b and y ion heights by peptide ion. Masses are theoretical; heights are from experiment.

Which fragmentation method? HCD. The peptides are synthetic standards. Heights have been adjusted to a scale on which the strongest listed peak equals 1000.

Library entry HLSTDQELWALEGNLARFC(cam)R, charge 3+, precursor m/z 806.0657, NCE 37
175.119  160 "y1",
251.150  1000 "b2",
335.150  40 "y2",
338.182  50 "b3",
482.218  100 "y3",
497.256  230 "y8++",
554.257  60 "b5",
561.777  50 "y9++",
618.319  40 "y10++",
653.838  120 "y11++",
682.315  40 "b6",
709.356  20 "y5",
746.878  140 "y12++",
803.420  190 "y13++",
811.358  80 "b7",
867.941  70 "y14++",
924.442  120 "b8",
931.970  470 "y15++",
989.484  130 "y16++",
993.505  80 "y8",
1040.007  100 "y17++",
1041.524  30 "b18++",
1083.523  930 "y18++",
1110.521  20 "b9",
1122.547  40 "y9",
1140.066  270 "y19++",
1235.631  30 "y10",
1306.668  40 "y11",
1492.748  30 "y12"

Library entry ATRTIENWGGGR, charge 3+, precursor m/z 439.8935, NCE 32
173.092  20 "b2",
175.119  80 "y1",
232.140  30 "y2",
289.162  260 "y3",
329.193  40 "b3",
346.183  1000 "y4",
430.241  80 "b4",
532.263  210 "y5",
543.325  140 "b5",
573.294  20 "y10++",
623.818  10 "y11++",
646.306  90 "y6",
672.367  260 "b6",
775.348  20 "y7",
786.410  400 "b7"

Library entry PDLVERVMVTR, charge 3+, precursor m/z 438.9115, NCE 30
175.119  70 "y1",
213.087  130 "b2",
276.167  10 "y2",
326.171  30 "b3",
375.235  20 "y3",
381.226  60 "y6++",
445.747  80 "y7++",
495.282  200 "y8++",
506.276  20 "y4",
520.284  50 "b9++",
551.824  540 "y9++",
605.344  30 "y5",
609.337  1000 "y10++"

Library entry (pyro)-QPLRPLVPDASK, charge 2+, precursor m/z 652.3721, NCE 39
147.113  400 "y1",
209.092  40 "b2",
234.145  530 "y2",
305.182  380 "y3",
344.711  20 "b6++",
420.209  70 "y4",
478.277  330 "b4",
517.262  410 "y5",
575.330  20 "b5",
616.330  30 "y6",
688.414  320 "b6",
787.482  660 "b7",
826.467  40 "y8",
999.562  1000 "b9",
1070.599  110 "b10",
1157.631  60 "b11"

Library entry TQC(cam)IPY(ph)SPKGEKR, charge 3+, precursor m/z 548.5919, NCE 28
175.119  20 "y1",
230.114  170 "b2",
303.214  40 "y2",
390.144  70 "b3",
489.278  30 "y4",
503.228  10 "b4",
522.747  20 "y8++",
571.274  1000 "y9++",
627.816  160 "y10++",
707.831  200 "y11++",
714.426  20 "y6",
801.458  30 "y7",
1044.487  10 "y8",
1141.540  160 "y9"

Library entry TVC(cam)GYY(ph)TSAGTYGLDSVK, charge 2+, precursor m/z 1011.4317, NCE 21
333.213  20 "y3",
361.154  70 "b3",
418.175  20 "b4",
448.240  40 "y4",
561.324  10 "y5",
581.239  40 "b5",
618.346  80 "y6",
781.409  70 "y7",
802.848  10 "y14++",
824.268  60 "b6",
831.358  10 "y15++",
882.457  20 "y8",
911.374  1000 "y16++",
925.316  50 "b7",
939.478  130 "y9",
960.908  10 "y17++",
1010.515  50 "y10",
1083.385  50 "b9",
1097.547  90 "y11",
1198.595  120 "y12",
1241.454  20 "b11",
1441.625  140 "y13",
1574.623  10 "b14",
1604.688  30 "y14",
1661.709  90 "y15"

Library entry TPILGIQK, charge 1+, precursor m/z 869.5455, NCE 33
147.113  70 "y1",
199.108  140 "b2",
275.171  320 "y2",
312.192  550 "b3",
388.255  200 "y3",
425.276  370 "b4",
445.277  1000 "y4",
482.297  870 "b5",
558.361  900 "y5",
595.381  580 "b6",
671.445  130 "y6",
723.440  240 "b7",
768.498  260 "y7"

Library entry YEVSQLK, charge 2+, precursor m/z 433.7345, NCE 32
147.113  140 "y1",
260.197  300 "y2",
293.113  510 "b2",
388.255  60 "y3",
475.287  590 "y4",
574.356  1000 "y5",
703.398  700 "y6"

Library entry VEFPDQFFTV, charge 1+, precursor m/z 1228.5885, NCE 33
219.134  170 "y2",
229.118  1000 "b2",
366.202  70 "y3",
376.187  340 "b3",
588.266  110 "b5",
716.325  490 "b6",
853.409  290 "y7",
863.393  320 "b7",
1000.477  250 "y8"

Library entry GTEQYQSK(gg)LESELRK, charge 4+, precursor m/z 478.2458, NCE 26
147.113  70 "y1",
159.076  320 "b2",
208.653  50 "y3++",
303.214  40 "y2",
316.690  130 "y5++",
372.884  40 "y8+++",
381.211  80 "y6++",
401.895  150 "y9+++",
416.178  40 "b4",
416.298  80 "y3",
437.753  290 "y7++",
498.935  200 "y11+++",
541.621  70 "y12+++",
558.822  130 "y8++",
584.636  160 "y13+++",
602.338  1000 "y9++",
632.373  250 "y5",
666.367  210 "y10++",
747.899  520 "y11++",
761.415  190 "y6",
874.499  120 "y7"

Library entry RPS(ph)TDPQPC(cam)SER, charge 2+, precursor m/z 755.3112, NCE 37
175.119  100 "y1",
254.161  310 "b2",
304.162  10 "y2",
637.234  80 "b5",
648.277  60 "y5",
862.345  30 "b7",
873.388  1000 "y7",
988.415  10 "y8",
1089.463  50 "y9"

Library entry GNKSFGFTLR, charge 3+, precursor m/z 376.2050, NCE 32
172.072  40 "b2",
175.119  430 "y1",
195.129  30 "y3++",
268.663  10 "y4++",
288.203  370 "y2",
300.167  40 "b3",
387.199  70 "b4",
389.251  1000 "y3",
478.272  20 "y8++",
534.267  30 "b5",
536.319  210 "y4",
591.289  70 "b6",
593.341  270 "y5",
740.409  60 "y6",
827.441  80 "y7"

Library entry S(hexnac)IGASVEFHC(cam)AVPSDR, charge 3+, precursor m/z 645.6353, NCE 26
175.119  90 "y1",
474.231  580 "y4",
573.299  60 "y5",
609.272  30 "y10++",
644.336  90 "y6",
702.322  130 "y12++",
737.841  90 "y13++",
766.352  1000 "y14++",
804.367  130 "y7",
822.894  20 "y15++",
941.426  150 "y8",
1088.494  150 "y9",
1217.537  70 "y10"